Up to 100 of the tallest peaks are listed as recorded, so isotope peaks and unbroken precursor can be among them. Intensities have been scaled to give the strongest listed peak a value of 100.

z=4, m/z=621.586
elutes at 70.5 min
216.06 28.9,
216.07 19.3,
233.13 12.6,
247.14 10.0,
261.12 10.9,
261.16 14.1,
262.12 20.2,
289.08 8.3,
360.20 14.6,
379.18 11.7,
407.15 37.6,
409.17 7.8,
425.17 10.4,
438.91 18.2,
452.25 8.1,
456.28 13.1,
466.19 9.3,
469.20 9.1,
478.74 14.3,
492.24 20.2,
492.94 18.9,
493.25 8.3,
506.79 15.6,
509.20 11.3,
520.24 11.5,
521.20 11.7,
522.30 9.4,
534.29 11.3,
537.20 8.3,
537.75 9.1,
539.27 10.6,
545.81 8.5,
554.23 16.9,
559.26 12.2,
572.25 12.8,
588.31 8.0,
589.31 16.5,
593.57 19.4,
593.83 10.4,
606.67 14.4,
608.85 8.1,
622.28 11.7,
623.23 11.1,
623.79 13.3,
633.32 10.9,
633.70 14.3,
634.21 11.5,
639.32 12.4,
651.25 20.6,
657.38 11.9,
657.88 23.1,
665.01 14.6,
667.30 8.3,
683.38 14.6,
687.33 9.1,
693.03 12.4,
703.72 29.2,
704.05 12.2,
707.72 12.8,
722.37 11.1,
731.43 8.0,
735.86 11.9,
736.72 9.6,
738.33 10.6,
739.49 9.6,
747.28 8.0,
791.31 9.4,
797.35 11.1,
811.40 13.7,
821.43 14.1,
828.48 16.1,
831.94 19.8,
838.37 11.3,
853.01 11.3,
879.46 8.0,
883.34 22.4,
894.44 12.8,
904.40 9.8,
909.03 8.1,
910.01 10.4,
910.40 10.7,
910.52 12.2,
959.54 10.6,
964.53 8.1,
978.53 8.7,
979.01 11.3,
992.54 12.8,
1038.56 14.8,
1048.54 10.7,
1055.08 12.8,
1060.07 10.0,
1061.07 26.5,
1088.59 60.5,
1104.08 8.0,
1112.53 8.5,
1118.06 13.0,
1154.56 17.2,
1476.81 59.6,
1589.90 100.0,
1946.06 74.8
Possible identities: {"LFNYENILYPKPYPVVKEEK": "very high, 99%"}
Monoisotopic mass: 2482.3148 Da | Explained intensity: 33% | Species: Flavobacterium johnsoniae
Ions assigned: 731.43 y6; 828.48 y7; 1088.59 y9; 608.85 y10^2; 657.38 y11^2; 1476.81 y12; 492.94 y12^3; 1589.90 y13; 909.03 y15^2; 1946.06 y16; 1055.08 y17^2; 703.72 y17^3; 261.16 b2; 667.30 b5; 894.44 b7; 964.53 y16-18^2; 407.15 NYE internal; 456.28 VVKE internal; 704.05 y17^3 M+1

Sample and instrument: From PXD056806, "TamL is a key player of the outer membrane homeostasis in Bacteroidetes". The specimen is from Flavobacterium johnsoniae. Proteins were digested with trypsin. The peptides were measured on timsTOF Pro.